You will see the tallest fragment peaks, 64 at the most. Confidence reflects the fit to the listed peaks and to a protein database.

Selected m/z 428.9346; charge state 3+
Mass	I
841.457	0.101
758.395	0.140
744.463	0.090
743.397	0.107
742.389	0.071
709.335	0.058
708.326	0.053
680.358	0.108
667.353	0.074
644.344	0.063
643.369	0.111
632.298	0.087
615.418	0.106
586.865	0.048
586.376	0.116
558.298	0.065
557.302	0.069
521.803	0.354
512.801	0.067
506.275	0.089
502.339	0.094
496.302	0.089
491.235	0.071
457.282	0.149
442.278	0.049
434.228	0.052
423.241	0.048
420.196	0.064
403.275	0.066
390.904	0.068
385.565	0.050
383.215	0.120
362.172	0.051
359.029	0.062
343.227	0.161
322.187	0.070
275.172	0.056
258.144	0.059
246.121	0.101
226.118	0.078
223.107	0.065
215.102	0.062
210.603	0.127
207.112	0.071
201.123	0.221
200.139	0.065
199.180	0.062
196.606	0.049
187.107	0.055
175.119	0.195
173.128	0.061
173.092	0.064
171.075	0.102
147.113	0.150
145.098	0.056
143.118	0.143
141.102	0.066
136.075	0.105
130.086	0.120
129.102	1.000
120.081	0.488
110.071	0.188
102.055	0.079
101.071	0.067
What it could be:
- LKADIELVKQK (very likely, 90%)
Molecular formula: C58H105N15O17
Calculated monoisotopic mass: 1283.7813 Da
Matched intensity: 25%
Cleavages seen: 5 of 10
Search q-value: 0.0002
Order not fixed by the main ion series: L1-I5, V8-K9
Peaks accounted for: 101.071 -> imm. Q, 102.055 -> imm. E, 129.102 -> y(1)-H2O, 130.086 -> y(1)-NH3, 147.113 -> y(1), 258.144 -> y(2)-NH3, 275.172 -> y(2), 502.339 -> y(4), 615.418 -> y(5), 744.463 -> y(6)

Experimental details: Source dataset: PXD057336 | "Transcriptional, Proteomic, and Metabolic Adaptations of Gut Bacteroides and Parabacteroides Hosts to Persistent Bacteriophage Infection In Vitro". Proteolysis: trypsin. Fragmentation: HCD; instrument: Orbitrap Exploris 480.